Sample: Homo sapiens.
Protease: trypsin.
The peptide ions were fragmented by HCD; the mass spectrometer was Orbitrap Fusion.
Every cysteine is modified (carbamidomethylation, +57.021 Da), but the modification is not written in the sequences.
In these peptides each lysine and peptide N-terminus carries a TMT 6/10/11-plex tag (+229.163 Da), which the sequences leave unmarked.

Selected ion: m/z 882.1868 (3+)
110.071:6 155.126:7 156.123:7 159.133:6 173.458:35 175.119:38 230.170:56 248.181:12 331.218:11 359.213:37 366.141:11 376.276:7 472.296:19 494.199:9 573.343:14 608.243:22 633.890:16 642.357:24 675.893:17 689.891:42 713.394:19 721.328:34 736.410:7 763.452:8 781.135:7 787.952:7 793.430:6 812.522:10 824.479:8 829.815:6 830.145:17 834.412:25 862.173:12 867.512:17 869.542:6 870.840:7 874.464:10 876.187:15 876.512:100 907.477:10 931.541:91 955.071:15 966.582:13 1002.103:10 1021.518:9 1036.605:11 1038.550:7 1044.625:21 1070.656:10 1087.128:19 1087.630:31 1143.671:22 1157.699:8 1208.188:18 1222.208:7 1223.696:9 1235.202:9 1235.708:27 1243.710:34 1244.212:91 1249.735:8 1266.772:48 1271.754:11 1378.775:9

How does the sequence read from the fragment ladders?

The precursor has m/z 882.1868 and charge 3+, which gives a neutral mass of 2643.539 Da.

With water plus a proton (19.018) as the starting point, the y ladder from the C-terminus reads:
y1 175.119: +156.101 = R
y ion 642.357: +467.238 = a stretch of undetermined residues
y ion 713.394: +71.037 = A
y ion 1070.656: +357.262 = K(+229.16)
y ion 1266.772: +196.116 = maybe P + V; order not shown
The gap from the last y ion to the whole peptide (MH+) is 1377.77, which corresponds to a stretch of undetermined residues

The b series goes from the N-terminus, and its starting value is a proton (1.007):
b1 359.213: +358.206 = E with the terminal +229.16
b2 472.296: +113.083 = L/I
b3 573.343: +101.047 = T
b4 736.410: +163.067 = Y
b5 793.430: +57.020 = G
b6 907.477: +114.047 = N
b7 1021.518: +114.041 = N
b8 1378.775: +357.257 = K(+229.16)

Partial sequence: ELTYGNNK[196.116]KA[467.238]R. Read L as L or I.

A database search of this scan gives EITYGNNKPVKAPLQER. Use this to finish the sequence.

Gap 196.116 -> PV (196.121)
Gap 467.238 -> PLQE (467.238)
Calculated mass 2643.532 Da; observed 2643.539 Da.

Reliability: 99%
Peak labels: 175.119 [y1], 230.170 [intact tag], 331.218 [a1], 359.213 [b1], 472.296 [b2], 573.343 [b3], 633.890 [y9++], 642.357 [y5], 689.891 [b8++], 713.394 [y6], 736.410 [b4], 787.952 [b10++], 793.430 [b5], 812.522 [y10++], 869.542 [y11++], 876.187 [precursor-H2O+++], 876.512 [precursor-NH3+++], 907.477 [b6], 955.071 [y13++], 966.582 [b11++], 1002.103 [b12++], 1021.518 [b7], 1036.605 [y14++], 1070.656 [y7], 1087.128 [y15++], 1087.630 [y15++ M+1], 1143.671 [y16++], 1235.708 [b16++], 1266.772 [y9], 1378.775 [b8]